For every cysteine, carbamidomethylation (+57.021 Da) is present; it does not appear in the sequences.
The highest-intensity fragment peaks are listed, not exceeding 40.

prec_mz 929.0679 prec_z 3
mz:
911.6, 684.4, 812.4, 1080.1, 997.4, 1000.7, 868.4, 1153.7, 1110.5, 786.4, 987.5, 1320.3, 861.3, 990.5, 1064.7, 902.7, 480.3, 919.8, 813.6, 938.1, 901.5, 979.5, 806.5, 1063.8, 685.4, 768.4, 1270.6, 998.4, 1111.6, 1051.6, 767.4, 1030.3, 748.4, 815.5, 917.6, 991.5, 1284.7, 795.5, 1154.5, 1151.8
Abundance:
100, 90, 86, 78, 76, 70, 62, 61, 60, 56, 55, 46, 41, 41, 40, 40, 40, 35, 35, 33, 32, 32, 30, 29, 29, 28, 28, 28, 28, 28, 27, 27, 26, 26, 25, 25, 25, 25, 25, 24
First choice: IEGDGTNVDEEDQLDDEVQGFDFAK - 90%
Calculated mass: 2784.1886 Da
Explained intensity: 52%
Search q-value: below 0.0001
Protein: UDP-glucose:glycoprotein glucosyltransferase 1 (CGI_10019410, K1RTD6)
Protein's organism: Magallana gigas
Neutral mass: 2784.182 Da
Residues whose order the peaks leave open: I1-V8, E10-L14, D15-E17, D22-F23
Peak assignments: {"911.6": "y8", "684.4": "y6", "812.4": "y7", "1080.1": "b20(2+)", "1000.7": "y17(2+)", "1153.7": "b21(2+)", "786.4": "b8", "987.5": "b18(2+)", "1320.3": "b24(2+)", "480.3": "y4", "938.1": "b17(2+)", "901.5": "b9", "685.4": "y6+i", "768.4": "b8-H2O", "1270.6": "y11", "1051.6": "b19(2+)", "1284.7": "b23(2+)"}

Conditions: Sampled organism(s): Magallana gigas. Conditions of this sample: material: gill mitochondria; extract: phosphoprotein-enriched mitochondrial proteins. The protease here was trypsin. The fragment scans are low resolution (about ±0.5 m/z).